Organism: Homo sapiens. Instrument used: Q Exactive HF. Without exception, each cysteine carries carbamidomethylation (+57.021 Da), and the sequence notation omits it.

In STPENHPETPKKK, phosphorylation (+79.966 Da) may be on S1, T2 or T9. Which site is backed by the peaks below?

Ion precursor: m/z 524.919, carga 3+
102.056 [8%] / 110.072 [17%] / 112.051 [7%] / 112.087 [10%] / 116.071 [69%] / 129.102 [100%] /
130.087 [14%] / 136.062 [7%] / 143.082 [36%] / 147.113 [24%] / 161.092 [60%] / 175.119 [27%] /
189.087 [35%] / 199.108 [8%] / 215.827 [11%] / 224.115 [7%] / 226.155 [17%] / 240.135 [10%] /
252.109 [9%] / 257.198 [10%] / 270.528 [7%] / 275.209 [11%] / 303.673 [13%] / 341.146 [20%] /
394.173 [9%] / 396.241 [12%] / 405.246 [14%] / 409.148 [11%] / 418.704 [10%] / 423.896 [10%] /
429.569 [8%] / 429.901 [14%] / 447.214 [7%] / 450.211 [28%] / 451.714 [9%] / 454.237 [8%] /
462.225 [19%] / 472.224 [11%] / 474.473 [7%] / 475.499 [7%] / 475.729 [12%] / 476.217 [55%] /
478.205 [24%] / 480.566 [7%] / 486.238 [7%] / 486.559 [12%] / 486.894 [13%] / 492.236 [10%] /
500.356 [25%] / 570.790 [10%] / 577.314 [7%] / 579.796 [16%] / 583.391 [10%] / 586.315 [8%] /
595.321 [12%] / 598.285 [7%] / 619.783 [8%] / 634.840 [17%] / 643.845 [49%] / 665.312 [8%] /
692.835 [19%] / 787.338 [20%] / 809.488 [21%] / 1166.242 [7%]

Ion(s) b2 at 189.087, y7++ at 454.237 and y11++ at 692.835: match for T9, no match for T2. The assignment to T9 agrees with b2 at 189.087, y7++ at 454.237 and y11++ at 692.835, while the assignment to S1 does not. The modification is on T9: STPENHPET[+79.9663]PKKK.

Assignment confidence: almost certain, 99%
Marked peaks: {"102.056": "Imm-E", "110.072": "Imm-H", "129.102": "y1-H2O", "130.087": "y1-NH3", "147.113": "y1", "161.092": "a2", "189.087": "b2", "257.198": "y2-H2O", "275.209": "y2", "341.146": "internal PEN", "405.246": "y7-H3PO4++", "454.237": "y7++", "462.225": "y11+++", "478.205": "internal PENH", "500.356": "y4", "583.391": "y5-H3PO4", "595.321": "y10-H3PO4++", "643.845": "y11-H3PO4++", "692.835": "y11++", "809.488": "y7-H3PO4"}